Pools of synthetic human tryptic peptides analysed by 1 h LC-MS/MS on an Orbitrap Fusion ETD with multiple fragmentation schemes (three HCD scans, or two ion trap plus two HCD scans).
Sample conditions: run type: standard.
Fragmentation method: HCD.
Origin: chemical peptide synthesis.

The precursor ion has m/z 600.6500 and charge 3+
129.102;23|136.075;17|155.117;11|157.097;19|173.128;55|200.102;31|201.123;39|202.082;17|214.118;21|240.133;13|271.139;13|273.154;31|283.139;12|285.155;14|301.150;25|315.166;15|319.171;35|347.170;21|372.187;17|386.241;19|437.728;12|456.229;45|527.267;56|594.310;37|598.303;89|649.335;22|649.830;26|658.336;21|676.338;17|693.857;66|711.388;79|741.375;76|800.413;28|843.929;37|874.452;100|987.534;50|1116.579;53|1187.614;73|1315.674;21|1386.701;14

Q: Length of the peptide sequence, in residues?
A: Length: 18 residues.

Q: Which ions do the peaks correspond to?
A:
m/z 319.171: y3+ +GSR
m/z 456.229: y4+ +H
m/z 527.267: y5+ +A
m/z 598.303: y6+ +A
m/z 711.388: y7+ +L
m/z 874.452: y8+ +Y
m/z 437.728: y8++
m/z 987.534: y9+ +L
m/z 1116.579: y10+ +E
m/z 1187.614: y11+ +A
m/z 594.310: y11++
m/z 1315.674: y12+ +Q
m/z 658.336: y12++
m/z 1386.701: y13+ +A
m/z 693.857: y13++
m/z 800.413: y16++ +GGV
m/z 843.929: y17++ +S
m/z 201.123: b2+ +LS
m/z 315.166: b4+ +GG
m/z 649.335: y12-H2O++
m/z 649.830: y12-NH3++
m/z 240.133: b3-H2O+
m/z 173.128: a2+
m/z 129.102: internal GV-CO
m/z 157.097: internal GV
m/z 200.102: internal AQ
m/z 202.082: internal SGG
m/z 214.118: internal GGV
m/z 271.139: internal AQA
m/z 285.155: internal GGVA
m/z 301.150: internal SGGV
m/z 136.075: Imm-Y

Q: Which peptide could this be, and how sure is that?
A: LSGGVAQAELYLAAHGSR
How sure: 0.99

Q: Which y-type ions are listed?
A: y3, y4, y5, y6, y7, y8, y9, y10, y11, y12, y13, y16 and y17.